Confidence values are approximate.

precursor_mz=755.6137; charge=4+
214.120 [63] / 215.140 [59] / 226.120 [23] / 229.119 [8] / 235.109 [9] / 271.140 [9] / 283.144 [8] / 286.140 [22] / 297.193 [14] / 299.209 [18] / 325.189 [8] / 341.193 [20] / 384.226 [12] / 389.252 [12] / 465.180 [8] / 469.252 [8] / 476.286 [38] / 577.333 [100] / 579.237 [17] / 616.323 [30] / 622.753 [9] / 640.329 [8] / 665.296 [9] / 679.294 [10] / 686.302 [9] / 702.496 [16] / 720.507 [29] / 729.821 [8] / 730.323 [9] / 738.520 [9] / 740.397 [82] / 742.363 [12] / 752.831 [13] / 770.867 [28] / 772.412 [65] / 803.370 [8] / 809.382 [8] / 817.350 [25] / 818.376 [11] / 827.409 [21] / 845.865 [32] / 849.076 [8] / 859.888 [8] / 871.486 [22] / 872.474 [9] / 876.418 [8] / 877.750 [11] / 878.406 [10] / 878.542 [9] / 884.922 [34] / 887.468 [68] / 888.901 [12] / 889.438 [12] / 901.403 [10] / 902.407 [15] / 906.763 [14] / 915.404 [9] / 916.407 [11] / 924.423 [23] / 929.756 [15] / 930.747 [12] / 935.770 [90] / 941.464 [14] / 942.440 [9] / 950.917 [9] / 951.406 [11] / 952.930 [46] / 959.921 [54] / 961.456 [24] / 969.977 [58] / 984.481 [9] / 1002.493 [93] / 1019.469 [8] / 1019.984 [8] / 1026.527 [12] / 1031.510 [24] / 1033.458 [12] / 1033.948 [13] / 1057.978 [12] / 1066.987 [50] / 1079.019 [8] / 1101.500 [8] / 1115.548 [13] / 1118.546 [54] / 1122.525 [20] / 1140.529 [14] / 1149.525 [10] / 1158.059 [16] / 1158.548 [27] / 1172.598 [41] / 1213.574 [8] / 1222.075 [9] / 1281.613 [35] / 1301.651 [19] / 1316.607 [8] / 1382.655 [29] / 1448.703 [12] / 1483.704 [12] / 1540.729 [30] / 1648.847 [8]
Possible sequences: {"TLSSSTQASLEIDSLFEGIDFYTSITR with a potassium ion in place of a proton (+37.956 Da) (unlocalised)": "90%"}
From protein: Heat shock 70 kDa protein 1A (HSPA1A, P0DMV8)
Explained peaks: 215.140 = b2 | 286.140 = internal-GID | 389.252 = y3 | 476.286 = y4 | 577.333 = y5 | 740.397 = y6 | 887.468 = y7 | 901.403 = y15^2 | 984.481 = y8-H2O | 1002.493 = y8 | 1079.019 = y18^2 | 1122.525 = y19^2 | 1149.525 = y20-NH3^2 | 1158.059 = y20^2 | 1172.598 = y10 | 1213.574 = y21-NH3^2 | 1222.075 = y21^2 | 1301.651 = y11 | 1448.703 = y12 | 1648.847 = y14

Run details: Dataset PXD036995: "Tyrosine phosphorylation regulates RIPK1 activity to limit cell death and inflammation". Species of origin: Homo sapiens. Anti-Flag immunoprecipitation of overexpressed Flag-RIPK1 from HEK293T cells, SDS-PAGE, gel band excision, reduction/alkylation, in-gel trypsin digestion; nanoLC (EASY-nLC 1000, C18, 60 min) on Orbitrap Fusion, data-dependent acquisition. Sample conditions: strain: HEK293T; material: cells; genotype: overexpression of Flag-tagged human RIPK1; treatment: anti-Flag pull-down of Flag-RIPK1; extract: anti-Flag immunoprecipitate, in-gel tryptic digest. Protease for the digest: trypsin. MS/MS on Orbitrap Fusion, fragmentation by HCD.